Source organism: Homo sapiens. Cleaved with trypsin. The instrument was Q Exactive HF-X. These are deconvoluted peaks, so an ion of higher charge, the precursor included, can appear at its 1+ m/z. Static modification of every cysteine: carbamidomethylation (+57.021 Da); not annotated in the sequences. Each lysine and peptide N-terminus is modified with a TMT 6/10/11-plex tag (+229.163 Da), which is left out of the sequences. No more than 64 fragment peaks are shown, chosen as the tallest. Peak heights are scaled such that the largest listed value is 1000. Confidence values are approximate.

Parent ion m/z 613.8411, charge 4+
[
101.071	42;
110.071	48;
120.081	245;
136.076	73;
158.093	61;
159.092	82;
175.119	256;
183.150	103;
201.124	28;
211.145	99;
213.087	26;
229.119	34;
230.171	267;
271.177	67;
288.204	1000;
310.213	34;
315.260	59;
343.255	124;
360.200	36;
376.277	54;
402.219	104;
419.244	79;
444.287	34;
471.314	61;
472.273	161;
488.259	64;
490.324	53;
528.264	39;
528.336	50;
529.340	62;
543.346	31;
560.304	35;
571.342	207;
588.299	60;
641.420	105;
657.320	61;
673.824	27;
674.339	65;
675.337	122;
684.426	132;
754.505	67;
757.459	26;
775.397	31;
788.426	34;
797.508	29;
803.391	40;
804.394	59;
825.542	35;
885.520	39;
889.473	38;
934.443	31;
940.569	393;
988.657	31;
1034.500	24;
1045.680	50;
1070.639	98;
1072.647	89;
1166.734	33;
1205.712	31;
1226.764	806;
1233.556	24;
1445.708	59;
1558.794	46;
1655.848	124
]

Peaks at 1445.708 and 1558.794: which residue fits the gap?
The separation is 113.086, consistent with leucine or isoleucine (L/I) at residue mass 113.084.

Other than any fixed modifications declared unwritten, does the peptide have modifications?
No, none to report.

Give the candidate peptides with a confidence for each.
NQVIIPLVLSPDRDEDLMR
Posterior probability: 0.98

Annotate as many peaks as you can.
imm(Q): 101.071
y1-17: 158.093
y1: 175.119
tag ion: 230.171
PLV internal: 310.213
y3-17: 402.219
y3: 419.244
b2: 472.273
a3: 543.346
b3: 571.342
y11^2: 673.824
b4: 684.426
b5: 797.508
y7: 934.443
y10: 1233.556
y12: 1445.708
y13: 1558.794
y14: 1655.848

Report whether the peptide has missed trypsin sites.
The enzyme failed to cut after R13, giving a count of 1.